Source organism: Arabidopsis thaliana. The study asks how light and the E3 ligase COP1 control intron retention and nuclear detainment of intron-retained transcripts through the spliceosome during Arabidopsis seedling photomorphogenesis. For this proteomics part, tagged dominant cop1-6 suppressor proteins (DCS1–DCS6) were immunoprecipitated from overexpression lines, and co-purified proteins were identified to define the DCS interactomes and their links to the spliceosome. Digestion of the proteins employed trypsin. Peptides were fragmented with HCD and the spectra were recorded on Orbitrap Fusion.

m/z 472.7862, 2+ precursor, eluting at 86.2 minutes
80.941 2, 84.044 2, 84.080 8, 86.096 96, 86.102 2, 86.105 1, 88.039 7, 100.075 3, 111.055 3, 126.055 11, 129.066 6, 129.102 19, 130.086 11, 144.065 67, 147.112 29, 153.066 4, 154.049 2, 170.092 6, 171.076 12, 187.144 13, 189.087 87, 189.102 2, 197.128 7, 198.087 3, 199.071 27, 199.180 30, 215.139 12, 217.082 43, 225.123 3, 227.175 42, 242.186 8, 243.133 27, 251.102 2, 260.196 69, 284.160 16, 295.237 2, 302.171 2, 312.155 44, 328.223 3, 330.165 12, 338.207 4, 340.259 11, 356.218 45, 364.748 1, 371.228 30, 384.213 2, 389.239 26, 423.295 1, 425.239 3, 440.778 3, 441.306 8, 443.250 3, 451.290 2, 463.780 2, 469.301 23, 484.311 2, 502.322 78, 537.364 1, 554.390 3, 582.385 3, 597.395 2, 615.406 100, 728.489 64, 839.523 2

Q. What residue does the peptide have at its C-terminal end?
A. Lysine [K].

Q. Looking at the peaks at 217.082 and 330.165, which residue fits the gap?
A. Gap 113.083: leucine or isoleucine (L/I), residue mass 113.084.

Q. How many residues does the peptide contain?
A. 8 residues long.

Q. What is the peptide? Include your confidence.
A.
1) ESLLELLK	90%
2) ESLLLELK	10%
Two adjacent residues could be the other way round.

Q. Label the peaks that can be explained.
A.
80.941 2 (none), 84.044 2 (imm. E-H2O), 84.080 8 (imm. K-NH3), 86.096 96 (imm. L/I), 86.102 2 (none), 86.105 1 (none), 88.039 7 (none), 100.075 3 (none), 111.055 3 (none), 126.055 11 (none), 129.066 6 (none), 129.102 19 (y1-H2O), 130.086 11 (y1-NH3), 144.065 67 (none), 147.112 29 (y1), 153.066 4 (none), 154.049 2 (none), 170.092 6 (none), 171.076 12 (none), 187.144 13 (none), 189.087 87 (a2), 189.102 2 (none), 197.128 7 (none), 198.087 3 (none), 199.071 27 (b2-H2O), 199.180 30 (int LL-CO), 215.139 12 (int LE-CO), 217.082 43 (b2), 225.123 3 (int LE-H2O), 227.175 42 (int LL), 242.186 8 (y2-H2O), 243.133 27 (int LE), 251.102 2 (none), 260.196 69 (y2), 284.160 16 (none), 295.237 2 (none), 302.171 2 (a3), 312.155 44 (b3-H2O), 328.223 3 (none), 330.165 12 (b3), 338.207 4 (int LLE-H2O), 340.259 11 (none), 356.218 45 (int LLE), 364.748 1 (y6++), 371.228 30 (none), 384.213 2 (none), 389.239 26 (none), 423.295 1 (none), 425.239 3 (b4-H2O), 440.778 3 (none), 441.306 8 (none), 443.250 3 (b4), 451.290 2 (none), 463.780 2 (parent-H2O++), 469.301 23 (int LLEL), 484.311 2 (y4-H2O), 502.322 78 (y4), 537.364 1 (none), 554.390 3 (none), 582.385 3 (none), 597.395 2 (y5-H2O), 615.406 100 (y5), 728.489 64 (y6), 839.523 2 (none)

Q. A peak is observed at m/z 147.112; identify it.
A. m/z 147.112 is identified as y1, representing the last residue (K), charge 1+.

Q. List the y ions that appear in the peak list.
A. y1, y2, y4, y5 and y6.

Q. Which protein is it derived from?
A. Uncharacterized protein (Q0WLR6), residues 2 to 9.

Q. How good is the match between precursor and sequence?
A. The error is -1.2 ppm, given a calculated m/z of 472.7868.